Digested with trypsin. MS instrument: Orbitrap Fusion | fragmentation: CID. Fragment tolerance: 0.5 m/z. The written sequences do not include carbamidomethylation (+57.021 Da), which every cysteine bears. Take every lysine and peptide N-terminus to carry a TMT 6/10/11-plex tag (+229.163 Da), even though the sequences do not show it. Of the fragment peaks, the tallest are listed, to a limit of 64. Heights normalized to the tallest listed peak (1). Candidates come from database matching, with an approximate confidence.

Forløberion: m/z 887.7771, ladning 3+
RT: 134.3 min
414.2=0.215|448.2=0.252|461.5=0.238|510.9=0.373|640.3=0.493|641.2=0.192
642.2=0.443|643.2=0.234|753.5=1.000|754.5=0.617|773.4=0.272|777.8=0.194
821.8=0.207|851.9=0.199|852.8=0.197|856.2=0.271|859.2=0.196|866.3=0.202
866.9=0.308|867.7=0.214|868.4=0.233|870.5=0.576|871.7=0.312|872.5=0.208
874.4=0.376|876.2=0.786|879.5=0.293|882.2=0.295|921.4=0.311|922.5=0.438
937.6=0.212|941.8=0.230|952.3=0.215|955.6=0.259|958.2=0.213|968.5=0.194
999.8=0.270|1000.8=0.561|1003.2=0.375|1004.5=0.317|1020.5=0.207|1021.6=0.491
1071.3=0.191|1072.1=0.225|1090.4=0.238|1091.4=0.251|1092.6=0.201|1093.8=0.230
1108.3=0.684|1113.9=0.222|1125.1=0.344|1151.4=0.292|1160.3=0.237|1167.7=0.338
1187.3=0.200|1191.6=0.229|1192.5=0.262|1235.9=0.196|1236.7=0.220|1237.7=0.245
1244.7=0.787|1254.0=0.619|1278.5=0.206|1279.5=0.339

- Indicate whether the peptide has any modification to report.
  Nope.

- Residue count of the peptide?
  Residues: 23.

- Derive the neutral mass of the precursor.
  2660.309 Da, found by subtracting 1.00728 from the m/z and multiplying the difference by 3.

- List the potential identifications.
  LAPELPAVSEFSTSETMGHSADR - secure

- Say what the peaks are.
  - 448.2: y4
- 642.2: y6
- 773.4: y7
- 874.4: y8
- 1003.2: y9
- 1090.4: y10
- 1191.6: y11
- 1278.5: y12
- 777.8: y14++
- 821.8: y15++
- 414.2: b2
- 640.3: b4
- 753.5: b5
- 921.4: b7
- 1020.5: b8
- 1236.7: b10
- 641.2: b4 13C
- 643.2: y6 13C
- 754.5: b5 13C

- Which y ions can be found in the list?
  y4, y6, y7, y8, y9, y10, y11, y12, y14 and y15.

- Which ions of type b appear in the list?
  b2, b4, b5, b7, b8 and b10.

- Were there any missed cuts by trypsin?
  No, none.

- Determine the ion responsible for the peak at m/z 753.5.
  You are looking at b5 at m/z 753.5, which corresponds to the first 5 residues (LAPEL), charge 1+.